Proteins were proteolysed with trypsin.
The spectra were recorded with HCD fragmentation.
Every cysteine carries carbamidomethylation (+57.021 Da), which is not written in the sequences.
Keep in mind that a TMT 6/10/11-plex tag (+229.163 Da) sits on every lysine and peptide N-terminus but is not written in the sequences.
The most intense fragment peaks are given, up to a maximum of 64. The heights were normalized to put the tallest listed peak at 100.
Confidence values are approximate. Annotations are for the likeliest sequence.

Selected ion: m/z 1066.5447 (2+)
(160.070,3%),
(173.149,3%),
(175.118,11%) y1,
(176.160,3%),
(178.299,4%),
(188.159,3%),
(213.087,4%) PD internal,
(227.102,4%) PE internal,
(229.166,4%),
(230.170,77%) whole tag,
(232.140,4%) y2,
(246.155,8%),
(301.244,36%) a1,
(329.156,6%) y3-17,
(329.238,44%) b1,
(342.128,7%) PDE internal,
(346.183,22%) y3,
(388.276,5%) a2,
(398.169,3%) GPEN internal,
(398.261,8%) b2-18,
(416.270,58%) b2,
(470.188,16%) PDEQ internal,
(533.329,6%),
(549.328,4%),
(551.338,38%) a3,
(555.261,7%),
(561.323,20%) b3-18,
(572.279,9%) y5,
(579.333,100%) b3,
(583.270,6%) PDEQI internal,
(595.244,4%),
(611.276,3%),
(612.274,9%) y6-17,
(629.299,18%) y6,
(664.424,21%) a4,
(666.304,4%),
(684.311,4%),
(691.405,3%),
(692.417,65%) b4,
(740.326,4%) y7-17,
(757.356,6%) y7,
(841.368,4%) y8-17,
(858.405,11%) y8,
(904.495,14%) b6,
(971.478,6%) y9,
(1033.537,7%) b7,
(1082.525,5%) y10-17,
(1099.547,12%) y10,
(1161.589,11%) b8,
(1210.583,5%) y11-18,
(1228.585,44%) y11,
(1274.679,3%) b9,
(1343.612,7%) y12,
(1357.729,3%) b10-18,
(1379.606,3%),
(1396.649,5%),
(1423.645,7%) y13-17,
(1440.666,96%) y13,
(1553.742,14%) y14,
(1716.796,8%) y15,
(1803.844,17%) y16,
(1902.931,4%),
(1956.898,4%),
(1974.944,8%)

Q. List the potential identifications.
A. VSYIPDEQITQGPENGR
Posterior probability: 99%

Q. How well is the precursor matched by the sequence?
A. Error 0.0 ppm vs. calculated m/z 1066.5447.